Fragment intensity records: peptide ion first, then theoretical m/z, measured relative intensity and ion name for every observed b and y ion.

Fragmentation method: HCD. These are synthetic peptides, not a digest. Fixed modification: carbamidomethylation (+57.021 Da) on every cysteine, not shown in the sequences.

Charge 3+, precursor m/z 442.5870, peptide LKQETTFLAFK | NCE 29
147.113 38 y1
183.113 2 y3++
239.655 7 y4++
242.186 8 b2
250.147 1 b4++
294.181 64 y2
300.671 6 b5++
313.189 9 y5++
351.195 2 b6++
363.713 2 y6++
365.218 93 y3
370.245 6 b3
424.729 1 b7++
478.302 100 y4
481.271 2 b8++
499.287 8 b4
600.335 8 b5
606.835 13 y10++
625.371 71 y5
701.383 13 b6
726.419 27 y6
827.466 4 y7
848.451 8 b7
956.509 2 y8
1084.567 2 y9

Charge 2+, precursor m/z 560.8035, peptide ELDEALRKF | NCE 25
166.086 67 y1
243.134 22 b2
294.181 22 y2
382.227 11 y6++
439.740 56 y7++
450.282 11 y3
478.264 33 b8++
496.282 33 y8++
563.366 33 y4
634.404 33 y5
763.446 44 y6
827.426 11 b7
878.473 100 y7

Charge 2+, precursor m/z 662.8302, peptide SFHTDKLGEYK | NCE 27
147.113 11 y1
235.108 3 b2
310.176 32 y2
372.167 26 b3
473.214 8 b4
496.240 8 y4
545.780 100 y9++
588.241 8 b5
589.777 8 b10++
609.324 8 y5
619.314 8 y10++
716.336 5 b6
737.419 11 y6
829.420 5 b7
852.446 16 y7
953.494 45 y8
1015.484 21 b9
1090.553 13 y9
1178.548 8 b10

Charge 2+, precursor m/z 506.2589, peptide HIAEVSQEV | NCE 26
118.086 37 y1
247.129 18 y2
251.150 21 b2
275.653 7 b5++
319.169 13 b6++
322.187 6 b3
375.187 5 y3
383.198 6 b7++
447.719 15 b8++
451.230 45 b4
462.219 4 y4
550.298 100 b5
637.330 46 b6
765.389 75 b7
894.432 55 b8

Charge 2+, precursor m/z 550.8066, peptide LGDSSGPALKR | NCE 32
171.113 28 b2
175.119 37 y1
286.140 36 b3
292.698 7 y5++
303.214 26 y2
321.208 16 y6++
364.724 20 y7++
373.172 13 b4
408.240 60 y8++
416.298 10 y3
460.204 6 b5
465.754 53 y9++
487.335 7 y4
494.265 99 y10++
517.225 4 b6
584.388 67 y5
641.409 100 y6
685.315 4 b8
728.441 77 y7
815.473 57 y8
926.494 2 b10
930.500 34 y9
987.522 62 y10

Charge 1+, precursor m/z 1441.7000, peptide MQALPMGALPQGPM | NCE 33
247.111 14 y2
260.106 20 b2
304.133 21 y3
331.143 45 b3
432.191 9 y4
444.228 9 b4
529.244 100 y5
541.280 14 b5
642.328 20 y6
729.342 8 b7
800.379 18 b8
913.463 7 b9
998.480 7 y10

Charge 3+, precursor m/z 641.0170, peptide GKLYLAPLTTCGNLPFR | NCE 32
175.119 13 y1
186.124 23 b2
210.124 3 y3++
266.666 1 y4++
299.208 9 b3
322.187 7 y2
323.700 2 b6++
372.226 9 b7++
419.240 77 y3
432.213 12 y7++
462.271 8 b4
479.292 7 b9++
482.737 7 y8++
532.324 22 y4
575.355 15 b5
638.329 12 y11++
646.392 73 b6
673.848 2 y12++
703.389 100 y6
743.445 8 b7
856.529 26 b8
863.419 92 y7
932.511 2 y16++
957.577 10 b9
964.467 66 y8
1058.625 6 b10
1065.515 40 y9
1178.599 9 y10
1275.677 5 b12